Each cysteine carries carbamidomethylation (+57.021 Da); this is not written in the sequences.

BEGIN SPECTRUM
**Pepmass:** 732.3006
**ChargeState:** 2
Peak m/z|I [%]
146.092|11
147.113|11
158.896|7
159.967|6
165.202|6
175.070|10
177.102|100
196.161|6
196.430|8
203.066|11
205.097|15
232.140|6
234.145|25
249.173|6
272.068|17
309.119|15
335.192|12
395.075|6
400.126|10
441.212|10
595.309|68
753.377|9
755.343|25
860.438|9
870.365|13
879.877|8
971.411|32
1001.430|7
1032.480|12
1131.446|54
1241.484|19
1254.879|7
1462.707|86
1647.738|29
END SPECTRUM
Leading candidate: GFQCTDCPYTSK
Probability: 99%
PTMs: only the fixed ones
Chemical formula: C61H90N16O22S2
Explained intensity: 55%
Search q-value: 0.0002
Protein: Suppressor of presenilin protein 4 (spr-4, O17582)
Species: Caenorhabditis elegans
Order taken from the database: G1-F2, P8-Y9
Interpreted peaks: y_1 = 147.113, y_2 = 234.145, y_3 = 335.192, y_5 = 595.309, y_6 = 755.343, y_7 = 870.365, y_8 = 971.411, y_9 = 1131.446, b_2 = 205.097, y_10-H2O = 1241.484, a_2 = 177.102

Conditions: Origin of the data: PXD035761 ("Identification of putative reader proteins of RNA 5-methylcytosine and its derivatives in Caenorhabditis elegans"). Taxon: Caenorhabditis elegans. Sample details: material: whole worm lysate, RNA bait pulldown; time: gravid adult; medium: NGM plates with E. coli HB101. Cleaved with trypsin. Mass spectrometer: Q Exactive. Fragments with a clear isotope pattern were recalculated as singly charged ions.